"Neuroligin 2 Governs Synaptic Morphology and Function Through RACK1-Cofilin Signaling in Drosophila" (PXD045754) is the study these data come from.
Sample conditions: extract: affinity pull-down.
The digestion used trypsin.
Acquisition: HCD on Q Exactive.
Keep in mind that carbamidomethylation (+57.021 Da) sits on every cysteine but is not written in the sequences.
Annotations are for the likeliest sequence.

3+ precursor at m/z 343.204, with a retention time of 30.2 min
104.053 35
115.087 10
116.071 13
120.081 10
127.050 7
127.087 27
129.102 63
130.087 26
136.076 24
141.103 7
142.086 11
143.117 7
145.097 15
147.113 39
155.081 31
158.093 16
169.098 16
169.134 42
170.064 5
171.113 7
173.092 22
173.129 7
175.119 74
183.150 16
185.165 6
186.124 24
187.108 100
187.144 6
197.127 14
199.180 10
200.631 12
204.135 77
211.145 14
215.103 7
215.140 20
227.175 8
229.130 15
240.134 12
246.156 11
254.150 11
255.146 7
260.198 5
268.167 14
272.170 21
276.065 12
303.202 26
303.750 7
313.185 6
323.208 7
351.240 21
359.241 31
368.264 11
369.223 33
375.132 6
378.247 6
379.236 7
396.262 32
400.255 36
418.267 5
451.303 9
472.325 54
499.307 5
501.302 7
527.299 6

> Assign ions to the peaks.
{"y_1 +K": 147.11, "y_2 +G": 204.14, "y_3 +V": 303.20, "y_4 +P": 400.26, "y_4++": 200.63, "y_5 +T": 501.30, "b_2 +KG": 186.12, "b_4 +PL": 396.26, "b_5 +M": 527.30, "y_1-H2O": 129.10, "y_1-NH3": 130.09, "y_2-NH3": 187.11, "b_2-NH3": 169.10, "b_4-H2O": 378.25, "b_4-NH3": 379.24, "b_5-H2O++": 255.15, "a_4": 368.26, "a_5": 499.31, "internal PVG": 254.15, "internal GPL": 268.17, "imm. M": 104.05}

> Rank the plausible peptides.
KGPLMTPVGK (99%)

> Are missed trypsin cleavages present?
1 missed: after K1.

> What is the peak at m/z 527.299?
m/z 527.299, ion b_5, the first 5 residues (KGPLM), charge 1+.

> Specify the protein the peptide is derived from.
Probable isocitrate dehydrogenase [NAD] subunit alpha, mitochondrial (Idh3a, Q9VWH4), residues 112 to 121.